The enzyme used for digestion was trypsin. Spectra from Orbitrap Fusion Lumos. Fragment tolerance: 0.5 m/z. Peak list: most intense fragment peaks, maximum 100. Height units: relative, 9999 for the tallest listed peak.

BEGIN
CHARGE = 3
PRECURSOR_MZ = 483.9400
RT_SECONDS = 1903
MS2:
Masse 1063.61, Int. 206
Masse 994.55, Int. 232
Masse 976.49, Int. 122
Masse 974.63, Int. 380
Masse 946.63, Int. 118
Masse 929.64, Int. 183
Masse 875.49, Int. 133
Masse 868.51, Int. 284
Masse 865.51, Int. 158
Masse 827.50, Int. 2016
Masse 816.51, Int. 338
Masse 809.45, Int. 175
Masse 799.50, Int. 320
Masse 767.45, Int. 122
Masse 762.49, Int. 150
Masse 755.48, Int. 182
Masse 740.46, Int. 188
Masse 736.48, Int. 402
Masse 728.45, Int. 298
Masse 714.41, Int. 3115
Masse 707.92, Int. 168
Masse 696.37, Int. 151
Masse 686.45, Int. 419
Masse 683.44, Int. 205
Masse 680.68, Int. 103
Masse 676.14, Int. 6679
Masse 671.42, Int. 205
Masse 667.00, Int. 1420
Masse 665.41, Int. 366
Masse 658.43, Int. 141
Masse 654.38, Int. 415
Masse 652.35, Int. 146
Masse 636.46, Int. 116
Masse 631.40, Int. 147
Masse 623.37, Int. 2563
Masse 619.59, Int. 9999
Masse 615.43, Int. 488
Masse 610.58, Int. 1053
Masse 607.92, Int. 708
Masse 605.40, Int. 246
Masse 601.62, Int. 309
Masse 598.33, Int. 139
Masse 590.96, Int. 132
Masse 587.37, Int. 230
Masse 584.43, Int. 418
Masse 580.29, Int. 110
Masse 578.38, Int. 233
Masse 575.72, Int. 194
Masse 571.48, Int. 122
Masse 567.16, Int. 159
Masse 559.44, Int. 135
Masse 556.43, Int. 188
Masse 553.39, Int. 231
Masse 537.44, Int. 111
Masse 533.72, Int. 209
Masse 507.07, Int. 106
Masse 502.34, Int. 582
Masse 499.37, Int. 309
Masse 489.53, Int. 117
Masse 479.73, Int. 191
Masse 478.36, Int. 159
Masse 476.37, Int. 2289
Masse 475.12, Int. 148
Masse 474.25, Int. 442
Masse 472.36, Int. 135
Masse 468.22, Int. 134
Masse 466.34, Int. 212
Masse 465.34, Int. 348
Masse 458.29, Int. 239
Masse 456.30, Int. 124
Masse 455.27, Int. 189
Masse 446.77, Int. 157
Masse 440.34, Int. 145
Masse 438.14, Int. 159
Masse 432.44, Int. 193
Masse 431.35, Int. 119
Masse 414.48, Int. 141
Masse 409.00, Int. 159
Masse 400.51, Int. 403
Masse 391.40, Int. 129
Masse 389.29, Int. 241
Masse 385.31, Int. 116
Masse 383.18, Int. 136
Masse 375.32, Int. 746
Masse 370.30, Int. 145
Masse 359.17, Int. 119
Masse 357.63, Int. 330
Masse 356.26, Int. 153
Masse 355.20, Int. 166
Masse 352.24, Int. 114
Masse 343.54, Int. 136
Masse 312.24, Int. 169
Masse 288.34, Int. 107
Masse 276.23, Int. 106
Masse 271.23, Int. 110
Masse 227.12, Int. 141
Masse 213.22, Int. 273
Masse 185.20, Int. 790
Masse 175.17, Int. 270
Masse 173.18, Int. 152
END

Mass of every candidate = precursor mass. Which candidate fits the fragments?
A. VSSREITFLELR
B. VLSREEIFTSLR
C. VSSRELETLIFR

Result: B, VLSREEIFTSLR. The number of matched b and y ions is 5 for A, 19 for B and 4 for C.

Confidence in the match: 99%
Fragment ions:
y1	175.17
a2	185.20
b2	213.22
b6++	357.63
y3	375.32
y4-H2O	458.29
y4	476.37
y5-H2O	605.40
y10-H2O++	610.58
y10++	619.59
y5	623.37
y11-H2O++	667.00
y11++	676.14
b6	714.41
y6	736.48
b7	827.50
b8	974.63
y8	994.55